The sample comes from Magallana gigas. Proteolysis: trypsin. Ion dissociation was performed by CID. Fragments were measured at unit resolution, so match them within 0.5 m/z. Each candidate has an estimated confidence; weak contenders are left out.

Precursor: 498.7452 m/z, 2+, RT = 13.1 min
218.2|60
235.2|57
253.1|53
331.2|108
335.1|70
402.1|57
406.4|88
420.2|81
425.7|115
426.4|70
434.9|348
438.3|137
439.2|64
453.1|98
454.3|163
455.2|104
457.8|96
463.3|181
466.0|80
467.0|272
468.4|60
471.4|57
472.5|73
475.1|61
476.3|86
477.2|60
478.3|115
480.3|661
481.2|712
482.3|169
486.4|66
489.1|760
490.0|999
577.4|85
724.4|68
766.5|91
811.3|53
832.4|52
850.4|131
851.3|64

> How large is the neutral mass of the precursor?
995.476 Da, which is the difference m/z − 1.00728 multiplied by 2.

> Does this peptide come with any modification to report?
Yes (oxidation on M5 and oxidation on M7).

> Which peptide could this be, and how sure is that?
AGGSM[Oxidation]VM[Oxidation]LAK
Match confidence: 99%

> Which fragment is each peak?
218.2: y2
331.2: y3
402.1: b5-H2O
406.4: y7²⁺
420.2: b5
434.9: y8²⁺
454.3: y9-H2O²⁺
463.3: y9²⁺
478.3: y4
490.0: prec-H2O²⁺
577.4: y5
724.4: y6
832.4: b9-H2O
850.4: b9
851.3: b9 M+1

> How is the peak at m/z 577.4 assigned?
Ion y5 is the peak at m/z 577.4: the last 5 residues (VMLAK), charge 1+.

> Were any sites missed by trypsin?
Count: 0.

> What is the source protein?
fumarate hydratase (CGI_10019072, K1QCF5), residues 481 to 490 (other genes whose proteins hold it: 3).